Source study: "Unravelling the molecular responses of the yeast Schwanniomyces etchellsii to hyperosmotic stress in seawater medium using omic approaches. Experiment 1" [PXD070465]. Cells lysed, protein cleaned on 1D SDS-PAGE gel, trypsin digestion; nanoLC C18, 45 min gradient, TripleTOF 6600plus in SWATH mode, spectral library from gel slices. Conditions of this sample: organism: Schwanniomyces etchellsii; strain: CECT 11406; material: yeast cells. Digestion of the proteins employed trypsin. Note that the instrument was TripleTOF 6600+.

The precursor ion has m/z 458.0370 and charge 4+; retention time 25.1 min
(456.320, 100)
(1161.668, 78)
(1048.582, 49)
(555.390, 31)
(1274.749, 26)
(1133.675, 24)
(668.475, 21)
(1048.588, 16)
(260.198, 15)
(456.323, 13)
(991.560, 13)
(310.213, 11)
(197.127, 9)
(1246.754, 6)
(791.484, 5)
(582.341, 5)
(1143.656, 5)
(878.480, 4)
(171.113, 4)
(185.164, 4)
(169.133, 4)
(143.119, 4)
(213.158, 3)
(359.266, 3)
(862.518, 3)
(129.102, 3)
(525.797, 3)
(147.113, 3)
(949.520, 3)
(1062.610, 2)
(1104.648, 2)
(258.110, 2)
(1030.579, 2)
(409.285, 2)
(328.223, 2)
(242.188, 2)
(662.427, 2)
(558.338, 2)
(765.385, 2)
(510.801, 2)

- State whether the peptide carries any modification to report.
  No, none to report.

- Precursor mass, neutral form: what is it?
  Mass (neutral) 1828.119 Da, computed as (m/z − 1.00728) × 4.

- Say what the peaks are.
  {"y1": 147.113, "y2": 260.198, "y3": 359.266, "y4": 456.320, "y5": 555.390, "y6": 668.475, "b2": 171.113, "b7": 791.484, "b8": 862.518, "b9": 991.560, "b10": 1048.582, "b11": 1161.668, "b12": 1274.749, "y1-H2O": 129.102, "y2-H2O": 242.188, "b10-H2O": 1030.579, "b11-H2O": 1143.656, "a2": 143.119, "a11": 1133.675, "a12": 1246.754, "int VP-CO": 169.133, "int VP": 197.127, "int AEG": 258.110, "int IVP": 310.213, "int IVPV": 409.285}

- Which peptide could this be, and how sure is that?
  - VALKHLEAEGIIVPVLK, 99%

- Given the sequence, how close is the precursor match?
  Error +0.2 ppm vs. calculated m/z 458.0369.